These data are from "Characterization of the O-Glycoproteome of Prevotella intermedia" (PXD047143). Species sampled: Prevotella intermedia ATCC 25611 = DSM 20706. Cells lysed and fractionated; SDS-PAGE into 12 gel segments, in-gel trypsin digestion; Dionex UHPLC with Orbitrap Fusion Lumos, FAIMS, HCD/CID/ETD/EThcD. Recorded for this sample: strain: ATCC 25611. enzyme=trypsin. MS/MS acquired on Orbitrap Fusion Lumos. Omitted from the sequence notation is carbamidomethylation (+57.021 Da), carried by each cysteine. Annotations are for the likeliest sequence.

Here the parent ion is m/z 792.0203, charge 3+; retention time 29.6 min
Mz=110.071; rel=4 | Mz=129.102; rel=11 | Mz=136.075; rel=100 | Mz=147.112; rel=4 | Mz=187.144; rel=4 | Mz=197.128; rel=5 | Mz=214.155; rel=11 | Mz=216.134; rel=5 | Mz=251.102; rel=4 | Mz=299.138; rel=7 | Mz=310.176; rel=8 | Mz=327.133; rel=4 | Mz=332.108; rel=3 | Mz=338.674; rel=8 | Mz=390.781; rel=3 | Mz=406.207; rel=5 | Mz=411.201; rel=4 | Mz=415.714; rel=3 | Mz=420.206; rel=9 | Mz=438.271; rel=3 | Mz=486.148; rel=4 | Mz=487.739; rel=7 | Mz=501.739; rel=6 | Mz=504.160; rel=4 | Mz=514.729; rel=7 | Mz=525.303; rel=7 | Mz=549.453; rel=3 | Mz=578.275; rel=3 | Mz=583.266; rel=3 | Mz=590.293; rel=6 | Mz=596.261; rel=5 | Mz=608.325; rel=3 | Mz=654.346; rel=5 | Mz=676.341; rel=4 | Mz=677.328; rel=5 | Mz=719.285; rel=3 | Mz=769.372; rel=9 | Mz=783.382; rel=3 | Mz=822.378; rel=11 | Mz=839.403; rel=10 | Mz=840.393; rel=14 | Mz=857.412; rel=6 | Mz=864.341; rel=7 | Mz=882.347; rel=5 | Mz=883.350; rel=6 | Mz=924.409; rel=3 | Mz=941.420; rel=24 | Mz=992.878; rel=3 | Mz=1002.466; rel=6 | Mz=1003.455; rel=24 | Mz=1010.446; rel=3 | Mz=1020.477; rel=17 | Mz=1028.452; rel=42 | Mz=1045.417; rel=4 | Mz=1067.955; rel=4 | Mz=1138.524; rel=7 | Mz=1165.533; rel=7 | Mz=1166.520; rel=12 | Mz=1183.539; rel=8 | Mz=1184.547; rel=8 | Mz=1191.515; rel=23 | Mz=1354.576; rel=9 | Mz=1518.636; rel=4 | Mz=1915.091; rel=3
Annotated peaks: 136.075: imm(Y) | 1028.452: y9+ | 1003.455: b8-NH3+ | 941.420: y8+ | 1191.515: y10+ | 1020.477: b8+ | 840.393: b7-NH3+ | 1166.520: b9-NH3+ | 214.155: a2+ | 129.102: y1-H2O+ | 839.403: b7-H2O+ | 769.372: y6+ | 420.206: b7-H2O++ | 1354.576: y11+ | 1184.547: b9+ iso1 | 1183.539: b9+ | 338.674: b6-H2O++ | 310.176: y2+ | 514.729: y9++ | 525.303: y4+ | 1165.533: b9-H2O+ | 299.138: YY-CO internal | 1002.466: b8-H2O+ | 501.739: b8-H2O++ | 857.412: b7+ | 590.293: b5-NH3+ | 596.261: y10++ | 654.346: y5+ | 677.328: b6-NH3+ | 216.134: SK internal | 676.341: b6-H2O+ | 251.102: SY internal | 110.071: imm(H) | 147.112: y1+ | 327.133: YY internal | 438.271: y3+ | 583.266: b9-H2O++ | 1010.446: y9-H2O+ | 332.108: DES internal
Best match: QLVEHSYYYYSGDDESKYK (99%)
Modifications: none; Chemical formula: C108H148N24O37; Monoisotopic mass: 2373.0437 Da; Mass error: -2.0 ppm; Cleavages seen: 11 of 18; Protein: Uncharacterized protein (CUB97_08005, A0A2D3M5J7); Location: 537-555; Observed mass: 2373.039 Da